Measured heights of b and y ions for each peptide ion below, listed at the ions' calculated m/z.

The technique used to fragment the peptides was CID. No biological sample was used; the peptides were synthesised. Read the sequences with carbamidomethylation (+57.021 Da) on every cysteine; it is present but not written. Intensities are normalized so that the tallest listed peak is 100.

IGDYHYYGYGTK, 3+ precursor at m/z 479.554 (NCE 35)
147.113 1 y1
171.113 2 b2
234.626 1 y4^2+
248.160 1 y2
263.137 1 y5^2+
286.140 2 b3
293.635 2 b5^2+
305.182 1 y3
375.166 2 b6^2+
426.200 2 y7^2+
449.203 1 b4
456.698 1 b7^2+
468.245 1 y4
485.209 1 b8^2+
494.730 3 y8^2+
525.267 4 y5
566.740 1 b9^2+
576.261 12 y9^2+
586.262 2 b5
633.775 40 y10^2+
645.775 1 b11^2+
662.286 100 y11^2+
688.330 4 y6
749.325 1 b6
851.393 3 y7
912.389 1 b7
969.410 1 b8
988.452 1 y8
1132.473 1 b9
1189.495 1 b10

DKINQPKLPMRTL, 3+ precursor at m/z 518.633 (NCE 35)
179.110 1 b3^2+
195.129 1 y3^2+
233.150 2 y2
236.132 1 b4^2+
244.129 9 b2
300.161 5 b5^2+
309.176 28 y5^2+
357.213 10 b3
365.718 13 y6^2+
389.251 7 y3
429.765 3 y7^2+
469.277 35 b8^2+
471.256 3 b4
478.292 16 y8^2+
520.291 1 y4
542.321 4 y9^2+
583.324 3 b10^2+
599.315 44 b5
599.342 44 y10^2+
617.344 100 y5
655.884 100 y11^2+
661.374 5 b11^2+
696.367 3 b6
711.898 8 b12^2+
719.932 3 y12^2+
730.428 20 y6
824.462 9 b7
858.523 2 y7
937.547 3 b8
955.576 10 y8
1083.634 1 y9
1197.677 1 y10

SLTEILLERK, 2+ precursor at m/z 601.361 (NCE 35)
201.123 7 b2
302.171 7 b3
303.214 37 y2
386.258 7 y6^2+
431.214 15 b4
432.257 27 y3
450.779 7 y7^2+
501.303 100 y8^2+
528.308 8 b9^2+
544.298 15 b5
545.341 61 y4
557.845 7 y9^2+
657.382 8 b6
658.425 86 y5
770.466 5 b7
771.509 49 y6
899.508 8 b8
900.551 25 y7
1001.599 32 y8
1055.609 20 b9

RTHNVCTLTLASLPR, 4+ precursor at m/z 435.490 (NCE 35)
132.410 1 b3^3+
170.424 1 b4^3+
175.119 1 y1
193.132 1 y3^2+
198.111 1 b3^2+
203.447 1 b5^3+
236.648 6 y4^2+
255.133 2 b4^2+
256.790 1 b6^3+
258.156 1 b2
272.166 46 y5^2+
272.172 46 y2
290.473 2 b7^3+
304.667 6 b5^2+
328.708 8 y6^2+
361.850 22 b9^3+
379.232 6 y7^2+
384.682 6 b6^2+
385.256 13 y3
395.215 2 b3
399.545 15 b10^3+
423.224 100 b11^3+
435.206 1 b7^2+
435.774 1 y8^2+
452.235 15 b12^3+
472.288 53 y4
486.298 1 y9^2+
489.929 11 b13^3+
491.748 19 b8^2+
509.258 1 b4
522.280 1 b14^3+
528.284 2 y14^3+
542.272 55 b9^2+
543.325 33 y5
566.313 1 y10^2+
598.814 45 b10^2+
608.326 1 b5
634.332 21 b11^2+
656.409 2 y6
672.869 1 y12^2+
677.848 5 b12^2+
734.390 1 b13^2+
741.398 1 y13^2+
757.457 1 y7
768.357 1 b6
869.405 1 b7
870.541 1 y8
1083.536 1 b9

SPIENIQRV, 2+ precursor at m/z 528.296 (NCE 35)
185.092 6 b2
258.169 1 y4^2+
274.187 27 y2
298.176 17 b3
315.190 1 y5^2+
379.711 1 y6^2+
402.246 42 y3
427.219 28 b4
436.253 21 y7^2+
469.756 100 b8^2+
484.780 39 y8^2+
515.330 20 y4
541.262 5 b5
629.373 53 y5
654.346 16 b6
758.416 63 y6
782.404 10 b7
871.500 22 y7
938.505 1 b8
968.552 1 y8

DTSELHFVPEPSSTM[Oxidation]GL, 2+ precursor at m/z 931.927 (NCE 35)
304.114 1 b3
336.159 3 y3
433.157 1 b4
437.206 3 y4
465.222 1 b8^2+
524.238 5 y5
546.241 1 b5
578.269 1 b10^2+
611.271 1 y6
659.311 1 y12^2+
670.312 2 b12^2+
683.299 10 b6
708.323 100 y7
764.352 7 b14^2+
780.374 2 y14^2+
823.890 4 y15^2+
830.368 30 b7
837.869 23 b15^2+
866.380 20 b16^2+
874.414 10 y16^2+
934.419 1 y9
1026.489 3 b9
1033.487 6 y10
1155.532 73 b10
1180.555 2 y11
1252.584 2 b11
1317.614 3 y12
1339.616 9 b12
1426.649 4 b13
1430.698 1 y13
1527.696 4 b14
1559.741 1 y14
1646.773 1 y15
1674.732 1 b15
1731.753 1 b16

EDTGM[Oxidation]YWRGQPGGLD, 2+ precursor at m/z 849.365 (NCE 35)
247.129 1 y2
304.150 1 y3
346.124 1 b3
361.172 1 y4
400.206 1 y8^2+
403.146 1 b4
458.225 92 y5
493.246 1 y9^2+
528.216 1 b8^2+
550.181 2 b5
556.727 1 b9^2+
574.778 1 y10^2+
586.283 2 y6
620.756 1 b10^2+
643.305 5 y7
648.296 2 y11^2+
669.283 3 b11^2+
676.806 1 y12^2+
697.793 4 b12^2+
713.245 3 b6
726.304 10 b13^2+
727.330 9 y13^2+
782.846 48 b14^2+
799.406 15 y8
899.324 4 b7
985.485 10 y9
1055.425 8 b8
1112.447 4 b9
1148.548 7 y10
1240.505 100 b10
1295.584 1 y11
1337.558 1 b11
1352.605 1 y12
1394.579 1 b12
1451.601 1 b13
1453.653 1 y13

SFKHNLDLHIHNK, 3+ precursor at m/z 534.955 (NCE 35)
182.105 1 b3^2+
235.108 12 b2
256.153 2 y4^2+
261.156 14 y2
324.682 12 y5^2+
363.203 14 b3
364.198 14 b6^2+
381.224 100 y6^2+
398.215 22 y3
421.711 15 b7^2+
478.253 25 b8^2+
495.280 21 y8^2+
500.262 22 b4
511.299 46 y4
546.783 26 b9^2+
552.301 16 y9^2+
603.325 56 b10^2+
614.305 12 b5
620.831 58 y10^2+
648.358 28 y5
671.854 48 b11^2+
684.878 24 y11^2+
727.389 12 b6
728.876 24 b12^2+
758.413 7 y12^2+
761.442 9 y6
842.416 63 b7
876.469 6 y7
955.500 5 b8
989.553 4 y8
1092.558 1 b9
1103.596 1 y9
1205.643 2 b10

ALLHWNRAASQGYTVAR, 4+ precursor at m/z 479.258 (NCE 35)
173.116 7 y3^2+
175.119 3 y1
185.128 8 b2
218.139 1 b4^2+
223.640 5 y4^2+
246.156 16 y2
298.213 2 b3
305.171 5 y5^2+
311.179 1 b5^2+
345.195 16 b9^3+
345.224 16 y3
368.200 1 b6^2+
374.205 3 b10^3+
393.879 1 y11^3+
416.891 8 b11^3+
431.893 2 y12^3+
435.271 14 b4
435.899 13 b12^3+
441.227 2 y8^2+
446.251 58 b7^2+
446.272 58 y4
476.746 1 y9^2+
481.770 2 b8^2+
490.253 12 b13^3+
493.920 1 y13^3+
512.265 1 y10^2+
517.288 6 b9^2+
523.936 34 b14^3+
539.606 1 y14^3+
556.958 4 b15^3+
560.804 12 b10^2+
577.301 5 y15^3+
580.637 3 b16^3+
590.315 1 y11^2+
609.336 7 y5
621.351 2 b5
624.833 22 b11^2+
653.344 100 b12^2+
666.357 5 y6
734.876 21 b13^2+
785.400 5 b14^2+
794.416 1 y7
870.452 1 b16^2+
1033.569 1 b9
1120.601 1 b10

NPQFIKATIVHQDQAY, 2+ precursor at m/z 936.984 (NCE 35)
340.162 6 b3
381.177 5 y3
487.230 16 b4
487.241 16 y8^2+
496.204 2 y4
507.293 1 b9^2+
573.283 1 y10^2+
600.314 22 b5
624.262 10 y5
625.356 5 b11^2+
637.330 1 y11^2+
689.385 12 b12^2+
693.872 2 y12^2+
728.409 5 b6
746.899 32 b13^2+
761.321 88 y6
767.407 6 y13^2+
799.446 13 b7
810.928 41 b14^2+
831.436 21 y14^2+
846.447 100 b15^2+
860.390 51 y7
879.962 35 y15^2+
900.494 16 b8
973.474 18 y8
1013.578 22 b9
1074.521 20 y9
1112.646 52 b10
1145.559 40 y10
1249.705 30 b11
1273.654 34 y11
1377.764 10 b12
1386.738 17 y12
1492.791 13 b13
1533.806 21 y13
1620.849 1 b14
1661.865 1 y14

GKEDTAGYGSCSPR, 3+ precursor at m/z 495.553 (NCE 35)
158.087 1 b3^2+
175.119 1 y1
180.106 1 y3^2+
186.124 12 b2
215.600 1 b4^2+
260.121 12 y4^2+
266.124 1 b5^2+
272.172 11 y2
301.643 3 b6^2+
303.637 17 y5^2+
315.166 2 b3
330.153 6 b7^2+
332.148 30 y6^2+
359.204 38 y3
411.685 52 b8^2+
413.679 21 y7^2+
430.193 6 b4
440.196 22 b9^2+
442.190 22 y8^2+
477.709 13 y9^2+
483.712 100 b10^2+
519.234 50 y4
528.232 2 y10^2+
531.241 5 b5
563.727 12 b11^2+
585.746 4 y11^2+
602.278 27 b6
606.266 33 y5
607.243 17 b12^2+
650.267 27 y12^2+
655.770 1 b13^2+
659.299 32 b7
663.288 78 y6
714.315 1 y13^2+
822.363 34 b8
826.351 4 y7
879.384 8 b9
883.373 3 y8
954.410 1 y9
966.416 3 b10
1055.458 1 y10
1126.447 1 b11
1213.479 1 b12

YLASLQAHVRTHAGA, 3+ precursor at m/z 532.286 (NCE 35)
178.090 1 y4^2+
218.114 1 y3
277.155 8 b2
306.664 1 y6^2+
348.192 1 b3
355.172 1 y4
356.198 1 y7^2+
424.728 1 y8^2+
435.224 1 b4
456.220 1 y5
460.246 1 y9^2+
492.269 1 b9^2+
524.276 4 y10^2+
548.308 1 b5
580.818 4 y11^2+
612.321 1 y6
620.844 1 b11^2+
624.334 14 y12^2+
659.852 100 y13^2+
676.366 1 b6
689.373 2 b12^2+
711.390 1 y7
716.394 6 y14^2+
724.891 1 b13^2+
747.404 1 b7
753.402 1 b14^2+
848.449 1 y8
884.462 1 b8
919.486 1 y9
983.531 1 b9
1047.544 1 y10
1240.680 1 b11

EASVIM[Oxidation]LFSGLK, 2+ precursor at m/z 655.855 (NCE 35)
201.087 2 b2
260.197 2 y2
288.119 2 b3
317.218 15 y3
387.187 5 b4
404.250 41 y4
406.223 1 y7^2+
462.765 16 y8^2+
500.271 7 b5
512.299 7 y9^2+
551.319 38 y5
555.815 27 y10^2+
591.334 2 y11^2+
647.307 52 b6
664.403 42 y6
760.391 7 b7
811.438 93 y7
907.459 10 b8
924.522 100 y8
994.491 5 b9
1023.591 9 y9
1051.513 1 b10
1110.623 19 y10
1164.597 35 b11
1181.660 1 y11

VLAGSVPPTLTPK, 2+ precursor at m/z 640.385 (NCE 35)
213.160 3 b2
244.166 1 y2
284.197 2 b3
341.218 2 b4
345.213 2 y3
377.229 1 y7^2+
426.763 1 y8^2+
428.250 4 b5
458.297 1 y4
470.279 9 y9^2+
527.319 35 b6
534.308 6 y11^2+
559.345 1 y5
590.850 3 y12^2+
624.372 1 b7
656.398 3 y6
721.424 1 b8
753.451 100 y7
822.472 1 b9
852.519 11 y8
935.556 2 b10
939.551 5 y9
996.572 9 y10
1036.604 2 b11
1067.609 15 y11
1133.656 1 b12
1180.694 1 y12